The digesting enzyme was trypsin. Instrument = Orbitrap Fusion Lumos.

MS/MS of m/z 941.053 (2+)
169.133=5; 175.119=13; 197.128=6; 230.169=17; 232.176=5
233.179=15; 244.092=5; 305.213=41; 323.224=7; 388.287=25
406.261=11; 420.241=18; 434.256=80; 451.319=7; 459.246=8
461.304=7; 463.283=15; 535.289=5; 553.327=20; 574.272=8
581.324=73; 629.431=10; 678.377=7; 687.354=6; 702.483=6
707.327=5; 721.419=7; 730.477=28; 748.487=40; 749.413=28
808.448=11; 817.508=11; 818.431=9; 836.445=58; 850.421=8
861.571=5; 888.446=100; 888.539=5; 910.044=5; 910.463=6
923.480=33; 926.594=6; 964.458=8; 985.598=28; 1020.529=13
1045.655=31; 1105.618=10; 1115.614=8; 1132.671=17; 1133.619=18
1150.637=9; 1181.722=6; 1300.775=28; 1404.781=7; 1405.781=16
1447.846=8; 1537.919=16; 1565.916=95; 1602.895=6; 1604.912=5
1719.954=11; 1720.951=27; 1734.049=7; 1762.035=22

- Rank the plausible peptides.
  (tmtpro)-EFPASPSIK(tmtpro)PVT [high]

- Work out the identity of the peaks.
  748.49 = y(4), 861.57 = y(5), 1045.66 = y(7), 1300.78 = y(10), 1447.85 = y(11), 434.26 = b(1), 581.32 = b(2), 678.38 = b(3), 749.41 = b(4), 836.45 = b(5), 1020.53 = b(7), 1133.62 = b(8), 1565.92 = b(9), 1762.04 = b(11), 730.48 = y(4)-H2O, 818.43 = b(5)-H2O, 406.26 = a(1), 553.33 = a(2), 721.42 = a(4), 808.45 = a(5), 1105.62 = a(8), 1537.92 = a(9), 1734.05 = a(11), 169.13 = internal-PV-CO, 197.13 = internal-PV, 629.43 = internal-K(tmtpro)PV, 926.59 = internal-PSIK(tmtpro)PV, 305.21 = tag ion

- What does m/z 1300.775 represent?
  Identity of m/z 1300.775: y(10) - the last 10 residues (PASPSIKPVT), charge 1+.